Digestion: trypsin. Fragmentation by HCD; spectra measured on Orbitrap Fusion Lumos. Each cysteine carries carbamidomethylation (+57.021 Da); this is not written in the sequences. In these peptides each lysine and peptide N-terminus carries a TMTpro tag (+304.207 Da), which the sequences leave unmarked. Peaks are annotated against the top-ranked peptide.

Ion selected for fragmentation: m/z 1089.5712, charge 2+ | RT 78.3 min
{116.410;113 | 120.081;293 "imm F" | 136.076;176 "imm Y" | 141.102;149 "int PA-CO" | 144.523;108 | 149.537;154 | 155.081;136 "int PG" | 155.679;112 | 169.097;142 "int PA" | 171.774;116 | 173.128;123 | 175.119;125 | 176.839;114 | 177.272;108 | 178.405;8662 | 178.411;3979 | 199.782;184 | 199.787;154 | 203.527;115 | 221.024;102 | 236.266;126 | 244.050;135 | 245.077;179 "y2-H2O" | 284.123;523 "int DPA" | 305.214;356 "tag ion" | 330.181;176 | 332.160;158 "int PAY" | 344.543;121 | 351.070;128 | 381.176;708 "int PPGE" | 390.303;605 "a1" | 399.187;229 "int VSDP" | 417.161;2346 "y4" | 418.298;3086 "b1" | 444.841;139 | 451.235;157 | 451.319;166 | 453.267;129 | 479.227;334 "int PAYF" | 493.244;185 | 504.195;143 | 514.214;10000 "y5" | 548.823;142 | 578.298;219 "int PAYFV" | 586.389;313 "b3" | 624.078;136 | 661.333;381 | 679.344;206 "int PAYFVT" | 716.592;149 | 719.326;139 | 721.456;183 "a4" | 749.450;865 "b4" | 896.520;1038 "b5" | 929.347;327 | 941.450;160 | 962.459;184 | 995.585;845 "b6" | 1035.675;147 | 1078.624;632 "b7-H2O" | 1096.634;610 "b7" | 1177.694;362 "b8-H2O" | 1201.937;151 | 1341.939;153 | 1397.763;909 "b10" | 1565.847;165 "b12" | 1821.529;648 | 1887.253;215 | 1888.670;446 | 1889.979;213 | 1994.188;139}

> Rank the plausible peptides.
IPAYFVTVSDPAVPPGED (confidence 0.99)